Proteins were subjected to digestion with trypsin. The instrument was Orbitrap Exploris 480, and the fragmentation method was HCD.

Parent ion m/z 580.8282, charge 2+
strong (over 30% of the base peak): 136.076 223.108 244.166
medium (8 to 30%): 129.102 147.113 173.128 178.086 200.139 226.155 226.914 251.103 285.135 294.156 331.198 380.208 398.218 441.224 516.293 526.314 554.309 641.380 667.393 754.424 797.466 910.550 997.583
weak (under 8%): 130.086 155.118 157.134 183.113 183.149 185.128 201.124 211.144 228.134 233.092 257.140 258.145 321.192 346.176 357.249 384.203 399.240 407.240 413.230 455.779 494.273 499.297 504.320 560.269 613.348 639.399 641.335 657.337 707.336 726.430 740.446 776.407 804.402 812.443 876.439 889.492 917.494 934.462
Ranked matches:
1. YTVGVHFLPK - 99%
Modifications: none | Chemical formula: C57H85N13O13 | Calculated monoisotopic mass: 1159.6390 Da | Precursor mass error: +2.5 ppm | Share of listed intensity explained: 53%
Assignments: 136.076 = imm. Y | 244.166 = y2 | 797.466 = y7 | 129.102 = y1-H2O | 147.113 = y1 | 441.224 = int. GVHF | 294.156 = int. GVH | 398.218 = int. HFL | 997.583 = y9 | 226.155 = y2-H2O | 641.380 = y5 | 130.086 = y1-NH3 | 357.249 = y3 | 504.320 = y4 | 804.402 = b7 | 657.337 = b6 | 258.145 = int. TVG | 499.297 = y9++ | 917.494 = b8 | 776.407 = a7 | 399.240 = y7++ | 384.203 = int. VHF | 740.446 = y6 | 321.192 = y5++ | 889.492 = a8 | 346.176 = b3-H2O